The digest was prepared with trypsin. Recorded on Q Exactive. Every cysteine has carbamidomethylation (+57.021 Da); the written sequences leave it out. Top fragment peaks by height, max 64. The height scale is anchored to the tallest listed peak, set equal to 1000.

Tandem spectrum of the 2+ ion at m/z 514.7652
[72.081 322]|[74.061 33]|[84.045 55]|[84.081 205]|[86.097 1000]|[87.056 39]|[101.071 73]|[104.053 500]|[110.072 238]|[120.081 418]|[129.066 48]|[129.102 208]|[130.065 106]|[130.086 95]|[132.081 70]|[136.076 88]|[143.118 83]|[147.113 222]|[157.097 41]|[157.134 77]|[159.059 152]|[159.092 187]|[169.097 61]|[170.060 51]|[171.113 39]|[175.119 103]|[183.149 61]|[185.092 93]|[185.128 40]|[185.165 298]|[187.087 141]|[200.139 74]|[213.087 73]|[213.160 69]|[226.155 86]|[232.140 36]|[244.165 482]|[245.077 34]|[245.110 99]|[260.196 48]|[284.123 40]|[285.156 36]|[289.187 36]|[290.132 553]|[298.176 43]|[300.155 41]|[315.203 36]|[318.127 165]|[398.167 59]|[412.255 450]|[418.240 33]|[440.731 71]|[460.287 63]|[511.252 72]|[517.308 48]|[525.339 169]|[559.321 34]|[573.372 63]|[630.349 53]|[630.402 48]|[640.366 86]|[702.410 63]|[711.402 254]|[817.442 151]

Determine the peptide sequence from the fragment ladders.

Precursor (2+) at m/z 514.7652: neutral mass 1027.516 Da.

y ions: C-terminus first, starting mass water plus a proton (19.018):
y1 147.113: +128.095 = K
y2 244.165: +97.052 = P
y3 315.203: +71.038 = A
y4 412.255: +97.052 = P
y5 525.339: +113.084 = L/I
y6 640.366: +115.027 = D
y7 711.402: +71.036 = A
Subtracting the last y ion from MH+: 317.12 = possibly M + W

Result: [gap 317.12]ADLPAPK, incomplete where a mass is shown. Read L as L or I.

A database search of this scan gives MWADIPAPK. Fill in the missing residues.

317.12 Da is MW, whose residues add up to 317.120.
Total: 1027.516 Da calculated, 1027.516 Da from the precursor.

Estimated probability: 0.99
Peaks accounted for: 147.11: y1; 244.17: y2; 315.20: y3; 412.26: y4; 525.34: y5; 640.37: y6; 711.40: y7; 318.13: b2; 129.10: y1-H2O; 130.09: y1-NH3; 226.16: y2-H2O; 298.18: y3-NH3; 440.73: y8-NH3 2+; 290.13: a2; 169.10: internal-PA; 300.16: internal-ADI; 84.08: Imm-K-NH3; 86.10: Imm-L/I; 104.05: Imm-M; 159.09: Imm-W